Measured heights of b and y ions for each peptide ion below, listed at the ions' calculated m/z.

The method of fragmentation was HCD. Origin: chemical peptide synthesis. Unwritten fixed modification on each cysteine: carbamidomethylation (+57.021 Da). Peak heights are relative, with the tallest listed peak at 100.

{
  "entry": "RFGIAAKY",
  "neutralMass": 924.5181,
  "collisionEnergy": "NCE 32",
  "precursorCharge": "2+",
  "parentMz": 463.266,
  "data": [[182.08,38,"y1"],[310.18,19,"y2"],[361.20,3,"b3"],[372.73,1,"b7^2"],[381.21,2,"y3"],[474.28,15,"b4"],[545.32,57,"b5"],[616.36,100,"b6"],[744.45,21,"b7"]]
}

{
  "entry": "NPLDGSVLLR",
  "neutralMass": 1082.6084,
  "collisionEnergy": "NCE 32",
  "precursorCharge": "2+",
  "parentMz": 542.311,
  "data": [[175.12,10,"y1"],[212.10,12,"b2"],[288.20,6,"y2"],[325.19,12,"b3"],[401.29,17,"y3"],[440.21,4,"b4"],[485.29,24,"y9^2"],[500.36,17,"y4"],[587.39,8,"y5"],[644.41,49,"y6"],[759.44,100,"y7"],[872.52,34,"y8"],[969.57,3,"y9"]]
}

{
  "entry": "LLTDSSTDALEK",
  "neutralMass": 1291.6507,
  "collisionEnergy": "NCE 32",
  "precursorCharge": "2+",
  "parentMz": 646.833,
  "data": [[147.11,6,"y1"],[227.18,48,"b2"],[276.16,8,"y2"],[328.22,6,"b3"],[389.24,8,"y3"],[443.25,2,"b4"],[460.28,14,"y4"],[533.75,1,"y10^2"],[575.30,6,"y5"],[676.35,11,"y6"],[763.38,18,"y7"],[833.39,1,"b8"],[850.42,39,"y8"],[965.44,32,"y9"],[1066.49,100,"y10"],[1179.57,8,"y11"]]
}

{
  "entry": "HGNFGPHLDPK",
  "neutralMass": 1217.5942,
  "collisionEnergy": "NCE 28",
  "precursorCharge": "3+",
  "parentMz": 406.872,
  "data": [[147.11,16,"y1"],[195.09,10,"b2"],[244.17,77,"y2"],[257.11,2,"b5^2"],[309.13,3,"b3"],[374.17,38,"b7^2"],[430.71,6,"b8^2"],[456.20,3,"b4"],[488.23,100,"b9^2"],[513.22,12,"b5"],[610.27,9,"b6"],[747.33,3,"b7"]]
}

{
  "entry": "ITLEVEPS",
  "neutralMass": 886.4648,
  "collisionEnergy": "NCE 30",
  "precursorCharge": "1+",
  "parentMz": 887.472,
  "data": [[106.05,16,"y1"],[203.10,86,"y2"],[215.14,61,"b2"],[328.22,12,"b3"],[332.15,11,"y3"],[431.21,43,"y4"],[457.27,100,"b4"],[556.33,35,"b5"],[685.38,23,"b6"],[782.43,4,"b7"]]
}

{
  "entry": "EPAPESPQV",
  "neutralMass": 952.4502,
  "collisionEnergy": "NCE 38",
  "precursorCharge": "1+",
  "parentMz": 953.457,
  "data": [[227.10,71,"b2"],[246.14,22,"y2"],[298.14,19,"b3"],[343.20,100,"y3"],[395.19,8,"b4"],[430.23,19,"y4"],[611.27,2,"b6"],[656.33,10,"y6"]]
}

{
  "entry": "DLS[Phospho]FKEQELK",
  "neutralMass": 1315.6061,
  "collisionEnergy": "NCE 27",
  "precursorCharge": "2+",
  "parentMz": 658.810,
  "data": [[147.11,64,"y1"],[229.12,24,"b2"],[260.20,100,"y2"],[387.72,4,"y6^2"],[389.24,11,"y3"],[396.12,18,"b3"],[461.26,27,"y7^2"],[517.30,24,"y4"],[529.22,3,"b8^2"],[544.75,56,"y8^2"],[646.34,66,"y5"],[774.44,52,"y6"],[800.32,4,"b6"],[921.50,72,"y7"],[928.38,4,"b7"],[1057.42,20,"b8"],[1088.50,11,"y8"],[1170.51,6,"b9"]]
}